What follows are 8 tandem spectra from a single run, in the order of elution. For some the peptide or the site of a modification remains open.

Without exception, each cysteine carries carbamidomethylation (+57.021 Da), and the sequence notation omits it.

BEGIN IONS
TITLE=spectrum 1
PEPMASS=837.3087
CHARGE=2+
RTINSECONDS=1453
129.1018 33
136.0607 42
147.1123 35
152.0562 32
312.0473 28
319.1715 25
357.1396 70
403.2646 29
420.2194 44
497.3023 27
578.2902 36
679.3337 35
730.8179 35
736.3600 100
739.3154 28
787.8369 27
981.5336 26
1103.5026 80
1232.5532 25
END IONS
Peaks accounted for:
736.3600 → y8
357.1396 → b4-H3PO4
420.2194 → y4
578.2902 → y6
679.3337 → y7
319.1715 → y3
Assignment: TGS(ph)ESS(ph)QTGTSATSGR
P(correct): 0.40
Not ruled out: TGSES(ph)S(ph)QTGTSATSGR (confidence 0.15); T(ph)GSESS(ph)QTGTSATSGR (confidence 0.10); TGS(ph)ES(ph)SQTGTSATSGR (confidence 0.10)
The doubt is over which residue is modified.

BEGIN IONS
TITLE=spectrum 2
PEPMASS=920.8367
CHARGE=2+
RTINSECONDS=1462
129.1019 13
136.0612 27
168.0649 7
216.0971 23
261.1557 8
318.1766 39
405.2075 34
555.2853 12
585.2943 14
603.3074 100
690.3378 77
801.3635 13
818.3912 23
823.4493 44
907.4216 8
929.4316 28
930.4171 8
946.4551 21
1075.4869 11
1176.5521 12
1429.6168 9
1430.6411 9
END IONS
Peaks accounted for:
603.3074 → y7
690.3378 → y8
318.1766 → y4
405.2075 → y5
929.4316 → y10-NH3
216.0971 → b2
818.3912 → y9
946.4551 → y10
585.2943 → y7-H2O
801.3635 → y9-NH3
129.1019 → y1-H2O
1176.5521 → y12
1075.4869 → y11
261.1557 → y3
Assignment: SQS(ph)S(ph)DTEQQSPTSGGGK
P(correct): 0.95
Elemental formula: C64H107N21O38P2
Backbone bonds with an ion: 10 of 16

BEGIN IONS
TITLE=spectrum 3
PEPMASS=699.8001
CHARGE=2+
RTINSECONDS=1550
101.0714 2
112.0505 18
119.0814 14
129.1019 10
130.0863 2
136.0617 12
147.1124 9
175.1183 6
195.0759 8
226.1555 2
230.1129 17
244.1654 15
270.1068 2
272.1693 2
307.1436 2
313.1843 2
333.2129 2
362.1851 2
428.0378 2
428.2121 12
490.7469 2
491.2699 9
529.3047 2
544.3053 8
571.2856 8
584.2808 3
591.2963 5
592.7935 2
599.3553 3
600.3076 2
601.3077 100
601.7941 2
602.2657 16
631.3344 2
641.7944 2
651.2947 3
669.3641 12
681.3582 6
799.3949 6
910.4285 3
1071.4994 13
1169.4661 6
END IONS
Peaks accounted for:
230.1129 → b2
1071.4994 → y11-H3PO4
129.1019 → y1-H2O
147.1124 → y1
544.3053 → y5
799.3949 → y8-H3PO4
130.0863 → y1-NH3
101.0714 → Q immonium
333.2129 → y3
270.1068 → b3-NH3
Assignment: TQGSQGES(ph)PNSVK
P(correct): 0.55
Not ruled out: TQGS(ph)QGESPNSVK (confidence 0.30)
The doubt is over which residue is modified.

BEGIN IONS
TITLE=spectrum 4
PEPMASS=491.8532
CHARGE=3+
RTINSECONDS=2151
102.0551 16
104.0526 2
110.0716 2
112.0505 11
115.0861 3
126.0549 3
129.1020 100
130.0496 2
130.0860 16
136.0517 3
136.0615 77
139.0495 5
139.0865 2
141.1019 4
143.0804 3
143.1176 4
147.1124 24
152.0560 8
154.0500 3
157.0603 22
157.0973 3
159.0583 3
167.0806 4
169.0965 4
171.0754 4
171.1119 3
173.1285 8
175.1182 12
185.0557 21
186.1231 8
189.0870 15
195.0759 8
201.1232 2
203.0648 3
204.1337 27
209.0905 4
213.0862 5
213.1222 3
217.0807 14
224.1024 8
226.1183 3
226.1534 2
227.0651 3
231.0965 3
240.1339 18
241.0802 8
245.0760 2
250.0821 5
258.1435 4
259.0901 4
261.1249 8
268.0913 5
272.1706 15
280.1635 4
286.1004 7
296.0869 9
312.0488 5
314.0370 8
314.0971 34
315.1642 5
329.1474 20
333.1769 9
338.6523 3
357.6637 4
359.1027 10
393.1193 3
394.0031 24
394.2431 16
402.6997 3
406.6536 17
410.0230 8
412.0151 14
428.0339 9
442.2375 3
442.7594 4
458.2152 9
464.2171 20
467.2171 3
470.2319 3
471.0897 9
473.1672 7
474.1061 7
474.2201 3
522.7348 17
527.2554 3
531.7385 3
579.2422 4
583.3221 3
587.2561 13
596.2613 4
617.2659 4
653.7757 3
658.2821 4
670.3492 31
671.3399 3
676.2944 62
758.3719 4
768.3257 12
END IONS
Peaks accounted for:
129.1020 → y1-H2O
676.2944 → y6
314.0971 → b3-H3PO4
204.1337 → y2
147.1124 → y1
185.0557 → b2-H3PO4
464.2171 → y4
522.7348 → y9-H2O 2+
130.0860 → y1-NH3
102.0551 → E immonium
587.2561 → y10-H2O 2+
458.2152 → y8-H2O 2+
333.1769 → y3
186.1231 → y2-H2O
473.1672 → PDME internal
315.1642 → y3-H2O
658.2821 → y6-H2O
579.2422 → y5
596.2613 → y10 2+
653.7757 → y11 2+
338.6523 → y6 2+
402.6997 → y7 2+
531.7385 → y9 2+
467.2171 → y8 2+
104.0526 → M immonium
Assignment: S(ph)DEEEKPDMEGK
P(correct): 0.99
Elemental formula: C55H89N14O29PS
Backbone bonds with an ion: 11 of 11

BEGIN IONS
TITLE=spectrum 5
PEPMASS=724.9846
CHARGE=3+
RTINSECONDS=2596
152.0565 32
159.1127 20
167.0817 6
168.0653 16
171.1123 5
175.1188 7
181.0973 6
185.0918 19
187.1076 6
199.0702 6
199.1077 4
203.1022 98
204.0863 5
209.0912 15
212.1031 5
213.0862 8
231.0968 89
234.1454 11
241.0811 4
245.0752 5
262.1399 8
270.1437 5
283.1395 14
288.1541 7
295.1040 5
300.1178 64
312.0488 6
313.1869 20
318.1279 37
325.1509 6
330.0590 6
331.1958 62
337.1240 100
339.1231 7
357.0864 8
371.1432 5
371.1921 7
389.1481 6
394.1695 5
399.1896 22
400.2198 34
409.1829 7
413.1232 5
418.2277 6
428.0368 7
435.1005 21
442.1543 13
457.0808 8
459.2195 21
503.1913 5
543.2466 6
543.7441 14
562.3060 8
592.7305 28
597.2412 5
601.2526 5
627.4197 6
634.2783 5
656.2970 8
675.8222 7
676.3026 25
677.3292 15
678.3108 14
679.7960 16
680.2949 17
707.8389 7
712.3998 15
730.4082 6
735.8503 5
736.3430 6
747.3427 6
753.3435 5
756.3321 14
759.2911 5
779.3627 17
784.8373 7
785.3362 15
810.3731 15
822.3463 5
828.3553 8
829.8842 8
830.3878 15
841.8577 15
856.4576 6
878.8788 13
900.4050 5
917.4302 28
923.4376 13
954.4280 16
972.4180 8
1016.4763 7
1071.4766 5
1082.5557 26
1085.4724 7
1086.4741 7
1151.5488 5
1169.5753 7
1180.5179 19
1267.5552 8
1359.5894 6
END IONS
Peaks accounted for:
203.1022 → a2
231.0968 → b2
300.1178 → b3-H2O
331.1958 → y3
318.1279 → b3
400.2198 → y4-H3PO4
1082.5557 → y11-H3PO4
399.1896 → b4-H2O
313.1869 → y3-H2O
159.1127 → SV-CO internal
1180.5179 → y11
185.0918 → SP internal
779.3627 → y16-H3PO4 2+
954.4280 → y9
810.3731 → y7
830.3878 → y17-H3PO4 2+ isotope
712.3998 → y7-H3PO4
756.3321 → y14 2+
878.8788 → y17 2+
234.1454 → y2
828.3553 → y16 2+
1267.5552 → y12
829.8842 → y17-H3PO4 2+
213.0862 → b2-H2O
784.8373 → y15 2+
288.1541 → SVT internal
1169.5753 → y12-H3PO4
187.1076 → SV internal
167.0817 → SP-H2O internal
389.1481 → SGPM(ox) internal
856.4576 → y9-H3PO4
270.1437 → SVT-H2O internal
735.8503 → y15-H3PO4 2+
634.2783 → y12 2+
Assignment: TESVTSGPM(ox)SPEGSPSKS(ph)PSK
P(correct): 0.40
Not ruled out: TESVTSGPM(ox)SPEGS(ph)PSKSPSK (confidence 0.30); TESVTSGPM(ox)SPEGSPS(ph)KSPSK (confidence 0.25)
The doubt is over which residue is modified.

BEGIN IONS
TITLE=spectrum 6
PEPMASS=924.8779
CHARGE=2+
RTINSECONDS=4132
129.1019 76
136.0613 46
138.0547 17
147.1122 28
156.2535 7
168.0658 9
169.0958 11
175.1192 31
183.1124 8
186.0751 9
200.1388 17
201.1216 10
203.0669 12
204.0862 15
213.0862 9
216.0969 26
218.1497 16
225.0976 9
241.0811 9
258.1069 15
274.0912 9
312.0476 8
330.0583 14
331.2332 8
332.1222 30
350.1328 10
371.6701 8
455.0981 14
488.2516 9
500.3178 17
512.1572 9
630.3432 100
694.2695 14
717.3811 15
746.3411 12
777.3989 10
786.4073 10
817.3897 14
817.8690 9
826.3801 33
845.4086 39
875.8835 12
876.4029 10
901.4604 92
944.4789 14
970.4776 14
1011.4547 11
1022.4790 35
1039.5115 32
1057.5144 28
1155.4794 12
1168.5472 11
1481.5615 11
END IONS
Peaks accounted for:
630.3432 → y6
901.4604 → y9
129.1019 → y1-H2O
332.1222 → b3-H2O
147.1122 → y1
1057.5144 → y11-H3PO4
200.1388 → y2-H2O
218.1497 → y2
717.3811 → y7
694.2695 → b6
970.4776 → y10-H3PO4
875.8835 → parent-H3PO4 2+
203.0669 → b2
1155.4794 → y11
786.4073 → y8-H2O
201.1216 → y2-NH3
350.1328 → b3
331.2332 → y3
Assignment: DSFSQESS(ph)PSSPSDLAK
P(correct): 0.95
Elemental formula: C73H114N19O35P
Backbone bonds with an ion: 9 of 16

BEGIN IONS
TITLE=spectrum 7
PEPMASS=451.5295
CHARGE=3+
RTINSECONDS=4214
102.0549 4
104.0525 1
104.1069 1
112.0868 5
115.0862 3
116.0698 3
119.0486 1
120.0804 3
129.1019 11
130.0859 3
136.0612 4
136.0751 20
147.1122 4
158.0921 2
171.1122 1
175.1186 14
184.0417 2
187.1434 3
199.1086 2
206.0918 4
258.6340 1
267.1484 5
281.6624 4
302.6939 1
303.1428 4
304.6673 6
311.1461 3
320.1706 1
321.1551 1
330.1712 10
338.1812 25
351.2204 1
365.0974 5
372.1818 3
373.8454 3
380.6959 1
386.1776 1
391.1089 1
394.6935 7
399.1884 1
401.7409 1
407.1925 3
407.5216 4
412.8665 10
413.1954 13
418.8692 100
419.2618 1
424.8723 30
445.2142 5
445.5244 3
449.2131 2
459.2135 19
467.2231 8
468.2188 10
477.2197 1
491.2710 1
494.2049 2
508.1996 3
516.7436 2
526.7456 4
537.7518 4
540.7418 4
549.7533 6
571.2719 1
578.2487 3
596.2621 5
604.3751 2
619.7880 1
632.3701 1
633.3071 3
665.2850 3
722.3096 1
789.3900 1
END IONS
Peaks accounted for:
418.8692 → parent-H3PO4 3+
338.1812 → y2
136.0751 → Y immonium
459.2135 → b8-H3PO4 2+
175.1186 → y1
468.2188 → y8-H3PO4 2+
330.1712 → b6-H3PO4 2+
467.2231 → y3
394.6935 → b7-H3PO4 2+
596.2621 → y4
267.1484 → b4 2+
112.0868 → R-NH3 immonium
303.1428 → b2-NH3
102.0549 → E immonium
540.7418 → b9-H3PO4 2+
578.2487 → y4-H2O
508.1996 → b8 2+
445.5244 → parent-H2O 3+
665.2850 → y5-H3PO4
449.2131 → y3-H2O
158.0921 → y1-NH3
321.1551 → y2-NH3
722.3096 → y6-H3PO4
320.1706 → b2
258.6340 → b4-NH3 2+
Assignment: YRGRGS(ph)EEYR
P(correct): 0.99
Elemental formula: C53H82N19O21P
Backbone bonds with an ion: 6 of 9

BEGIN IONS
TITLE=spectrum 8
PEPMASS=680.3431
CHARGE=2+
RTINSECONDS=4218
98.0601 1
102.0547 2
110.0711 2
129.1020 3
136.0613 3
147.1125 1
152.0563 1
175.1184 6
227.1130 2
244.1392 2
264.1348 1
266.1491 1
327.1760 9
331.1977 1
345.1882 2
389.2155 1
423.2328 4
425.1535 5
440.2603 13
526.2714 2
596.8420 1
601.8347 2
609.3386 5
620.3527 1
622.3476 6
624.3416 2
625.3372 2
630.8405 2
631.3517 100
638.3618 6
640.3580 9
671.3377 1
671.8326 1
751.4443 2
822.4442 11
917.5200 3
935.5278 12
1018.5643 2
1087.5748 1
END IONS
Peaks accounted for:
631.3517 → parent-H3PO4 2+
440.2603 → y4
935.5278 → y9
822.4442 → b8-H3PO4
327.1760 → b3-H3PO4
638.3618 → y6
175.1184 → y1
425.1535 → b3
423.2328 → y4-NH3
917.5200 → y9-H2O
751.4443 → y7
1018.5643 → y10-H3PO4
244.1392 → b2
227.1130 → b2-NH3
624.3416 → b6-H3PO4
671.8326 → parent-NH3 2+
671.3377 → parent-H2O 2+
620.3527 → y6-H2O
266.1491 → PPA internal
Assignment: SRT(ph)PSLPTPPAR
P(correct): 0.98
Elemental formula: C55H95N18O20P
Backbone bonds with an ion: 6 of 11

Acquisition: The study's record names Macaca mulatta and Rattus norvegicus. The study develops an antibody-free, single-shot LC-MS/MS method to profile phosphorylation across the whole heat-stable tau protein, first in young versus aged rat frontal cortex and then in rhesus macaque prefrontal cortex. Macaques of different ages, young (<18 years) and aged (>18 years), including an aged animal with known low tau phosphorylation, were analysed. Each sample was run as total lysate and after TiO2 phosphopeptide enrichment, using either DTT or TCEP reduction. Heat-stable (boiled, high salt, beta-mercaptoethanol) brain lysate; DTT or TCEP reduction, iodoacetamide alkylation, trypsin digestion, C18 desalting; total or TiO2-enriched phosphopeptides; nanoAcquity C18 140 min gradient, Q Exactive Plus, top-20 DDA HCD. The sample: material: dorsolateral prefrontal cortex; time: 15.5 years of age; age group: young; extract: heat-stable fraction, TiO2 phosphopeptide enrichment. Proteins were cut into peptides with trypsin.